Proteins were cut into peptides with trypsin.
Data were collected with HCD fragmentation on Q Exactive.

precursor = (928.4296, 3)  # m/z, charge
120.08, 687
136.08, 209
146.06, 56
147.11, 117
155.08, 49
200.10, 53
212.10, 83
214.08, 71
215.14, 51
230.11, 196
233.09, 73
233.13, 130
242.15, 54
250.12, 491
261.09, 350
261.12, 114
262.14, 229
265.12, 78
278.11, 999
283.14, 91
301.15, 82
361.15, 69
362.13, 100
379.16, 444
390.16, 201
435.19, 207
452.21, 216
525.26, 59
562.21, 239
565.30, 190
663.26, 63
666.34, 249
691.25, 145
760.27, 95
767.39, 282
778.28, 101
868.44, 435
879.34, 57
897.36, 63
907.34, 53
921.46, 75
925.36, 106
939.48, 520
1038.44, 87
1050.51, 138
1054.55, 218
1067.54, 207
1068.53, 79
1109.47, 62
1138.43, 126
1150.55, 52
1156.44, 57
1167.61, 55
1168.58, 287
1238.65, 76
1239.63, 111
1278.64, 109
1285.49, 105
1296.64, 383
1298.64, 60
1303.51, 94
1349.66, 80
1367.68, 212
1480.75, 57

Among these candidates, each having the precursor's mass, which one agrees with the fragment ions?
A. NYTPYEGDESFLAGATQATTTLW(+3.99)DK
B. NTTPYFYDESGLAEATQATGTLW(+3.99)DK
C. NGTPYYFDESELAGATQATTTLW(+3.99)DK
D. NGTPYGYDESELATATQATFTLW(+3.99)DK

(A)
Matches among the b and y ions: 17 for A, 5 for B, 15 for C and 5 for D.

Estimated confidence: 90%
Annotated peaks: 147.11 y1 | 262.14 y2 | 452.21 y3 | 565.30 y4 | 666.34 y5 | 767.39 y6 | 868.44 y7 | 939.48 y8 | 1067.54 y9 | 1168.58 y10 | 1296.64 y12 | 1367.68 y13 | 1480.75 y14 | 278.11 b2 | 379.16 b3 | 1156.44 b10 | 1303.51 b11 | 435.19 y3-NH3 | 921.46 y8-H2O | 1050.51 y9-NH3 | 525.26 y9-H2O^2+ | 1278.64 y12-H2O | 1349.66 y13-H2O | 261.09 b2-NH3 | 361.15 b3-H2O | 362.13 b3-NH3 | 1138.43 b10-H2O | 1285.49 b11-H2O | 250.12 a2 | 200.10 QA internal | 212.10 TQ-H2O internal | 215.14 TL internal | 230.11 TQ internal | 233.13 PY-CO internal | 242.15 LAG internal | 261.12 PY internal | 265.12 YT internal | 283.14 ATQ-H2O internal | 301.15 ATQ internal | 390.16 PYE internal | 562.21 PYEGD internal | 691.25 PYEGDE internal | 120.08 immonium F | 136.08 immonium Y